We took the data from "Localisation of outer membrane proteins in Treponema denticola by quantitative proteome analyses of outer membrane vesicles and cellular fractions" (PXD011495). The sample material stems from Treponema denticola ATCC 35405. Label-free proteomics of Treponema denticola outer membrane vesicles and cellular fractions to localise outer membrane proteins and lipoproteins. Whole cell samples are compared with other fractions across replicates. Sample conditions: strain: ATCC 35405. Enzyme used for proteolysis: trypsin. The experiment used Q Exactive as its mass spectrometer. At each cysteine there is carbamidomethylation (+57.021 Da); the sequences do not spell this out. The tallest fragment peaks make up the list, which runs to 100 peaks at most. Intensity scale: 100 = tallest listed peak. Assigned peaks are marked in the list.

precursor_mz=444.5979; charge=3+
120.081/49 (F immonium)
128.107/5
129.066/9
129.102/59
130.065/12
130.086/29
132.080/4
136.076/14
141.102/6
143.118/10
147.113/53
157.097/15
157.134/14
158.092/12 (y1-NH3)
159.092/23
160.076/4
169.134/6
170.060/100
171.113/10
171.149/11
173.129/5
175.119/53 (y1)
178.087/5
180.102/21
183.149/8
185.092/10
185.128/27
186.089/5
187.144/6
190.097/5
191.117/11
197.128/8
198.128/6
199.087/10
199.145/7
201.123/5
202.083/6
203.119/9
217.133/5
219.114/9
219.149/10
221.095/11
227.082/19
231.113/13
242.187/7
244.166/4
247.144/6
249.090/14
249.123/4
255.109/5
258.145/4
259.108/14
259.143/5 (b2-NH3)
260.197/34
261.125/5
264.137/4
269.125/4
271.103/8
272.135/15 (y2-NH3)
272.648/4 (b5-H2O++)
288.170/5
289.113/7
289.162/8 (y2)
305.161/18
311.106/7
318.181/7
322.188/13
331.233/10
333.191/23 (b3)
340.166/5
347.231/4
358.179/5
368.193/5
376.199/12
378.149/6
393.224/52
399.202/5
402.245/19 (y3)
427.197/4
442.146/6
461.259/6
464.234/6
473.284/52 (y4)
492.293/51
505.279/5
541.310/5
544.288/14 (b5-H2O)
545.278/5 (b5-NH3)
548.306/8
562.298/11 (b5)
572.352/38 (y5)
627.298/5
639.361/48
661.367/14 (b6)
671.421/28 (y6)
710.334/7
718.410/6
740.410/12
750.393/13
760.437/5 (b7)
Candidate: KFGQTVVVALNR - 0.99
Elemental formula: C60H102N18O16
Calculated monoisotopic mass: 1330.7721 Da
Precursor error: -0.2 ppm
Share of listed intensity explained: 25%
Cleavages seen: 8 of 11
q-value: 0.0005
Stretches of unproven order: K1-G3, Q4-T5